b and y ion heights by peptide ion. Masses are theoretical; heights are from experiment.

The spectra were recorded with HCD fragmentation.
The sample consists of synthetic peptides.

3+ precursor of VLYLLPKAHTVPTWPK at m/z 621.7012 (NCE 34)
147.113   300 (y(1))
213.160   609 (b(2))
244.166   999 (y(2))
266.150   20 (y(4)^2)
314.676   30 (y(5)^2)
376.223   200 (b(3))
430.245   160 (y(3))
483.264   60 (y(8)^2)
489.307   70 (b(4))
518.782   60 (y(9)^2)
531.293   40 (y(4))
582.830   70 (y(10)^2)
628.345   529 (y(5))
631.356   799 (y(11)^2)
687.898   220 (y(12)^2)
744.440   100 (y(13)^2)
825.972   180 (y(14)^2)
828.461   130 (y(7))
882.514   40 (y(15)^2)
965.520   150 (y(8))
1036.557   100 (y(9))
1164.652   40 (y(10))
1261.705   170 (y(11))

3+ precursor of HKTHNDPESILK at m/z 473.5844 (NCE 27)
147.113   210 (y(1))
252.638   140 (b(4)^2)
260.197   100 (y(2))
266.161   40 (b(2))
309.659   120 (b(5)^2)
343.708   130 (y(6)^2)
367.172   999 (b(6)^2)
373.281   10 (y(3))
415.699   10 (b(7)^2)
460.313   70 (y(4))
480.220   70 (b(8)^2)
504.268   40 (b(4))
523.736   240 (b(9)^2)
526.772   20 (y(9)^2)
577.296   60 (y(10)^2)
580.278   260 (b(10)^2)
589.356   30 (y(5))
618.311   10 (b(5))
636.820   100 (b(11)^2)
641.344   90 (y(11)^2)
686.408   519 (y(6))
733.338   60 (b(6))
801.435   70 (y(7))
915.478   40 (y(8))
1046.465   10 (b(9))
1159.549   10 (b(10))

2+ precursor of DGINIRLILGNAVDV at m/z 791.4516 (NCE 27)
118.086   60 (y(1))
233.113   280 (y(2))
286.140   100 (b(3))
332.182   70 (y(3))
400.183   70 (b(4))
403.219   40 (y(4))
504.814   90 (b(9)^2)
513.267   40 (b(5))
533.324   40 (b(10)^2)
574.283   50 (y(6))
590.346   320 (b(11)^2)
625.864   999 (b(12)^2)
669.368   80 (b(6))
675.399   50 (b(13)^2)
687.367   80 (y(7))
782.452   170 (b(7))
895.536   450 (b(8))
1008.620   609 (b(9))
1065.641   130 (b(10))
1069.636   90 (y(10))
1179.684   180 (b(11))
1250.722   350 (b(12))
1349.790   160 (b(13))

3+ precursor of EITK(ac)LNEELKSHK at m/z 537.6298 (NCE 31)
147.113   100 (y(1))
243.134   70 (b(2))
284.172   40 (y(2))
306.695   40 (y(5)^2)
371.204   160 (y(3))
435.738   50 (y(7)^2)
492.759   370 (y(8)^2)
499.299   100 (y(4))
549.301   819 (y(9)^2)
612.383   90 (y(5))
634.354   559 (y(10)^2)
684.878   999 (y(11)^2)
732.888   10 (b(12)^2)
741.414   120 (b(6))
870.457   120 (b(7))
984.511   190 (y(8))
1097.595   230 (y(9))

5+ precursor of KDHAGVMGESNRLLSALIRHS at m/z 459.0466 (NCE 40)
106.050   268 (y(1))
191.098   124 (b(3)^2)
226.616   103 (b(4)^2)
243.109   391 (y(2))
244.129   113 (b(2))
255.127   175 (b(5)^2)
256.651   124 (y(4)^2)
304.661   82 (b(6)^2)
313.193   165 (y(5)^2)
348.711   72 (y(6)^2)
370.181   31 (b(7)^2)
381.188   391 (b(3))
392.227   165 (y(7)^2)
399.210   432 (y(3))
428.203   51 (b(12)^3)
452.225   175 (b(4))
509.247   309 (b(5))
512.294   968 (y(4))
518.290   41 (y(14)^3)
608.315   309 (b(6))
625.378   484 (y(5))
640.383   175 (y(11)^2)
641.802   51 (b(12)^2)
683.899   597 (y(12)^2)
696.415   360 (y(6))
698.344   41 (b(13)^2)
748.421   216 (y(13)^2)
754.886   31 (b(14)^2)
776.931   999 (y(14)^2)
783.447   639 (y(7))
833.920   41 (b(16)^2)
842.452   165 (y(15)^2)
896.531   144 (y(8))
1009.615   62 (y(9))

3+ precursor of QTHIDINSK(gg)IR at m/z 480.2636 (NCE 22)
175.119   60 (y(1))
230.114   10 (b(2))
265.674   10 (y(3)^2)
288.203   180 (y(2))
298.145   30 (b(5)^2)
309.190   60 (y(4)^2)
354.687   20 (b(6)^2)
366.212   60 (y(5)^2)
367.172   10 (b(3))
411.709   60 (b(7)^2)
422.754   70 (y(6)^2)
480.257   999 (b(4))
530.341   100 (y(3))
536.809   10 (y(8)^2)
576.294   10 (b(9)^2)
595.283   90 (b(5))
605.339   60 (y(9)^2)
617.373   250 (y(4))
655.862   10 (y(10)^2)
708.367   90 (b(6))
731.416   120 (y(5))
822.410   40 (b(7))
844.500   10 (y(6))
909.442   20 (b(8))

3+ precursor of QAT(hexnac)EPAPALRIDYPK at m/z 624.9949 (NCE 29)
147.113   140 (y(1))
200.103   200 (b(2))
244.166   450 (y(2))
407.229   380 (y(3))
536.811   240 (y(9)^2)
572.330   50 (y(10)^2)
620.856   999 (y(11)^2)
676.364   60 (b(11)^2)
685.377   100 (y(12)^2)
1072.615   250 (y(9))
1240.705   500 (y(11))

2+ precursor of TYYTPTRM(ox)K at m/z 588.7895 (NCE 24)
147.113   30 (y(1))
265.118   849 (b(2))
294.148   30 (y(2))
324.679   70 (y(5)^2)
375.202   80 (y(6)^2)
428.182   330 (b(3))
450.249   10 (y(3))
456.734   789 (y(7)^2)
529.229   270 (b(4))
538.266   180 (y(8)^2)
551.297   30 (y(4))
648.350   999 (y(5))
749.397   569 (y(6))
883.431   40 (b(7))
912.461   869 (y(7))
1030.466   30 (b(8))

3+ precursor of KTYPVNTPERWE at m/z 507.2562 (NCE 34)
148.060   150 (y(1))
230.150   30 (b(2))
245.637   20 (b(4)^2)
334.140   20 (y(2))
352.192   20 (b(6)^2)
358.672   519 (y(5)^2)
393.213   260 (b(3))
402.716   30 (b(7)^2)
409.196   50 (y(6)^2)
490.266   260 (b(4))
589.334   220 (b(5))
619.283   210 (y(4))
703.377   180 (b(6))
716.336   999 (y(5))
804.425   20 (b(7))
817.384   100 (y(6))
931.427   80 (y(7))

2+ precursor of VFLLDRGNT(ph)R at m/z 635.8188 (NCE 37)
175.119   460 (y(1))
247.144   999 (b(2))
342.153   50 (y(5)^2)
360.228   270 (b(3))
744.440   90 (b(6))
915.505   160 (b(8))

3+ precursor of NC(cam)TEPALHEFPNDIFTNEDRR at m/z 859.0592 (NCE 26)
166.114   81 (y(2)^2)
175.119   64 (y(1))
275.081   210 (b(2))
331.220   97 (y(2))
376.129   64 (b(3))
395.694   16 (y(6)^2)
469.228   32 (y(7)^2)
505.171   81 (b(4))
525.770   64 (y(8)^2)
688.831   97 (y(11)^2)
689.333   32 (y(5))
762.365   97 (y(12)^2)
786.345   32 (b(7))
826.887   129 (y(13)^2)
895.416   242 (y(14)^2)
951.958   129 (y(15)^2)
987.477   48 (y(16)^2)
1036.003   999 (y(17)^2)
1100.525   161 (y(18)^2)
1151.048   258 (y(19)^2)
1525.638   16 (b(13))

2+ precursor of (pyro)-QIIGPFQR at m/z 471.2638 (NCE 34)
175.119   130 (y(1))
225.123   30 (b(2))
274.153   360 (y(4)^2)
302.664   60 (y(5)^2)
303.178   80 (y(2))
338.207   50 (b(3))
359.206   20 (y(6)^2)
395.229   20 (b(4))
450.246   190 (y(3))
547.299   370 (y(4))
604.320   999 (y(5))
717.404   100 (y(6))